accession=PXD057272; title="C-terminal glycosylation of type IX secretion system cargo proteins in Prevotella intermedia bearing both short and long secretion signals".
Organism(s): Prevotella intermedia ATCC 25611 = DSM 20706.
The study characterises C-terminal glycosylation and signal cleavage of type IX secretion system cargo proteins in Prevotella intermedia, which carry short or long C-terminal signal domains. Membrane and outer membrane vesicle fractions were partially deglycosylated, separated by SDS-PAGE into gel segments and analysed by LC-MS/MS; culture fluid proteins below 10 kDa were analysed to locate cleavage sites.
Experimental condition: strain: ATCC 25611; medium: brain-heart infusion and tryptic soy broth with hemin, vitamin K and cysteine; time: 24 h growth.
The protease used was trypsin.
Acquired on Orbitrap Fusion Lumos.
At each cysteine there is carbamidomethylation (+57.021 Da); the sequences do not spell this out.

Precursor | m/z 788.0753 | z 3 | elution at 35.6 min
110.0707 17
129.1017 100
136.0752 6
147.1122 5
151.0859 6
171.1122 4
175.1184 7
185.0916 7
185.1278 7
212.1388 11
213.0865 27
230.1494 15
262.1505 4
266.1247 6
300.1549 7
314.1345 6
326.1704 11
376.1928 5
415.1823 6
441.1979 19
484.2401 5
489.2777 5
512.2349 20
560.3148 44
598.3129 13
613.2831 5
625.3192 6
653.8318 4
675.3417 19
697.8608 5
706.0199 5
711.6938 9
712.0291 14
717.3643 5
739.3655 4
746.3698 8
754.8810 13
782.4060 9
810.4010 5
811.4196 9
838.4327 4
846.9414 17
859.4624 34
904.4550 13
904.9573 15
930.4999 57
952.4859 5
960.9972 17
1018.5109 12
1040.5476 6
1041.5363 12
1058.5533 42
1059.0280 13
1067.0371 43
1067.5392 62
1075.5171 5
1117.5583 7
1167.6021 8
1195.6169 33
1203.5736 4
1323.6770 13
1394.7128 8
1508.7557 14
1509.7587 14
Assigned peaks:
H immonium 110.0707
y1 175.1184
PD-CO internal 185.0916
AI internal 185.1278
b2-H2O 212.1388
PD internal 213.0865
b2 230.1494
y2 262.1505
QH internal 266.1247
LDA internal 300.1549
TPD internal 314.1345
PDL internal 326.1704
y3 376.1928
DLDA internal 415.1823
PDLD internal 441.1979
y4 489.2777
PDLDA internal 512.2349
y5 560.3148
y11^2 598.3129
PDLDAI internal 625.3192
y12-NH3^2 653.8318
y6 675.3417
y13^2 697.8608
y20^3 711.6938
y20^3 13C 712.0291
y14-NH3^2 746.3698
y14^2 754.8810
precursor-NH3^3 782.4060
y15^2 811.4196
y16-NH3^2 838.4327
y16^2 846.9414
y8 859.4624
y17^2 904.4550
y17^2 13C 904.9573
y9 930.4999
y18-NH3^2 952.4859
y18^2 960.9972
y19^2 1018.5109
y10-H2O 1040.5476
y10-NH3 1041.5363
y10 1058.5533
y20^2 1067.0371
y20^2 13C 1067.5392
y21^2 1117.5583
b11 1167.6021
y11 1195.6169
y12 1323.6770
y13 1394.7128
y14 1508.7557
y14 13C 1509.7587
Best candidate: KTPDLDAINAQHQAALDALNSR (firm)
Modified residues: none; Molecular formula: C99H164N32O35; Calculated monoisotopic mass: 2361.2037 Da; Precursor mass error: +0.2 ppm; Matched intensity: 82%; Bonds covered: 20 of 21